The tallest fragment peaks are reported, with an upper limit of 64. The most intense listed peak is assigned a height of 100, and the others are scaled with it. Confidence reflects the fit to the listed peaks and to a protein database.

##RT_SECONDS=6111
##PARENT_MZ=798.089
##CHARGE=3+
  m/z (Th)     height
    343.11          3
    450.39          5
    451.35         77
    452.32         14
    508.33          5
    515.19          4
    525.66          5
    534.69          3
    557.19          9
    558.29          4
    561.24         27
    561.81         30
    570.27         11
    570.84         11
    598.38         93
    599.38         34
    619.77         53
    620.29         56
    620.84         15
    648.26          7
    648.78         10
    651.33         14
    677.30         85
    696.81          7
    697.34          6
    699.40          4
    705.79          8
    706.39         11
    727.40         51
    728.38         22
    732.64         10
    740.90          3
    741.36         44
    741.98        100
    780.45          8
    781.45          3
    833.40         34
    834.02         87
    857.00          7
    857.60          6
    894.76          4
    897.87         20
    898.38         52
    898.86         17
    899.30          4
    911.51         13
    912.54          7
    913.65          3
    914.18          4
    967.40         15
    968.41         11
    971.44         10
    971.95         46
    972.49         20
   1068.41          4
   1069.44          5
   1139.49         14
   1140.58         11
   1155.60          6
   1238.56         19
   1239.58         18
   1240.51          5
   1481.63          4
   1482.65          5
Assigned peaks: 451.35: y1 +K[TMTpro]; 598.38: y2 +F; 727.40: y3 +E; 911.51: y5 +IA; 967.40: b6; 1068.41: b7 +T; 534.69: b7 2+; 1139.49: b8 +A; 570.27: b8 2+; 1238.56: b9 +V; 619.77: b9 2+; 648.78: b10 2+ +G; 705.79: b11 2+ +D; 1481.63: b12 +A; 741.36: b12 2+; 833.40: b14 2+ +IA; 898.38: b15 2+ +E; 971.95: b16 2+ +F; 780.45: y4-H2O; 561.24: b8-H2O 2+; 696.81: b11-H2O 2+; 452.32: y1 iso1; 599.38: y2 iso1; 728.38: y3 iso1; 912.54: y5 iso1; 968.41: b6 iso1; 1140.58: b8 iso1; 1239.58: b9 iso1
Possible sequences:
1) [TMTpro]-MSDDTLTAVGDAIAEFK[TMTpro] (99%)
Modifications: a TMTpro tag on the N-terminus and a TMTpro tag on K17
Molecular formula: C92[13C]14H172N20[15N]4O35S
Monoisotopic mass: 2391.2489 Da
Explained intensity: 55%
Protein: ATP synthase subunit alpha (atpA, A0A291QG55)
Residues: 493-509
Taxon: Streptomyces formicae
Observed mass: 2391.245 Da
Order not fixed by the main ion series: M1-L6, I13-A14

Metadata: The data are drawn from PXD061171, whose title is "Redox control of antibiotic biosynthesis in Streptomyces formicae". Organism of origin: Streptomyces formicae. The enzyme used for digestion was trypsin. MS/MS on Orbitrap Eclipse, fragmentation by CID. Low-resolution MS/MS; allow 0.5 m/z on fragment masses.